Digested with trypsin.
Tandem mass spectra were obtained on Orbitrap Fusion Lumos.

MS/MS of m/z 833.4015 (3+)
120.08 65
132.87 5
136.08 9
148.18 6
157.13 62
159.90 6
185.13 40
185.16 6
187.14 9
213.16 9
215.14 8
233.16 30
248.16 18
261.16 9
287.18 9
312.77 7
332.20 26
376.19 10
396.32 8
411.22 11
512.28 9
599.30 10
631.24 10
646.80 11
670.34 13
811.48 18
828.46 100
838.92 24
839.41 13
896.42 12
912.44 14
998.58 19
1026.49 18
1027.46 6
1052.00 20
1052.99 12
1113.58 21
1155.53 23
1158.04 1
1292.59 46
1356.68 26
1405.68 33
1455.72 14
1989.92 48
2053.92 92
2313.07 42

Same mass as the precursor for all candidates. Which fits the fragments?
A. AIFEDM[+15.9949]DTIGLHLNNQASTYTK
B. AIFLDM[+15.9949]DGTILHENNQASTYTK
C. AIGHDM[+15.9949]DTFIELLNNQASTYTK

Option B: AIFLDM[+15.9949]DGTILHENNQASTYTK. Match counts for b and y ions: 9 for A, 17 for B and 8 for C.

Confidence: 99%
Labelled peaks:
y18: 2053.92
Imm-F: 120.08
a2: 157.13
y18-CH4SO: 1989.92
y11: 1292.59
b2: 185.13
y12: 1405.68
internal IF-CO: 233.16
b3: 332.20
y15 2+: 838.92
y10: 1155.53
y2: 248.16
y9: 1026.49
y8: 912.44
y6: 670.34
y16 2+: 896.42
y3: 411.22
y11 2+: 646.80
y5: 599.30
internal FLD: 376.19
y4: 512.28
internal IF: 261.16
Imm-Y: 136.08
y18 2+: 1027.46